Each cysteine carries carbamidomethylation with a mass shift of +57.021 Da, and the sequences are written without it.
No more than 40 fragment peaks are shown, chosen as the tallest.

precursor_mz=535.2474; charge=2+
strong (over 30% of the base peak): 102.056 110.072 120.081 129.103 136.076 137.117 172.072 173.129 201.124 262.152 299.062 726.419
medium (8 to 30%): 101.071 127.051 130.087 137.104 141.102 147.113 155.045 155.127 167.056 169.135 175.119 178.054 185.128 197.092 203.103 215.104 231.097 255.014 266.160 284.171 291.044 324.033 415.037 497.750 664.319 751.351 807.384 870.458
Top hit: GNFSSFM(ox)QK(+8), 0.75
Observed mass: 1068.480 Da
Peak assignments:
* 155.127 = y1
* 664.319 = y5
* 751.351 = y6
* 172.072 = b2
* 137.117 = y1-H2O
* 266.160 = y2-NH3
* 155.045 = b2-NH3
* 101.071 = imm. Q
* 120.081 = imm. F

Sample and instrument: The study looks for host proteins near annexin A3 (ANXA3) in hepatitis C virus-infected hepatoma cells, using BioID2 proximity labeling with SILAC quantification. ANXA3-BioID2 or BioID2-only cells, HCV-infected or uninfected, were biotin-labeled. Protease used: trypsin. Instrument and fragmentation method: Q Exactive, HCD.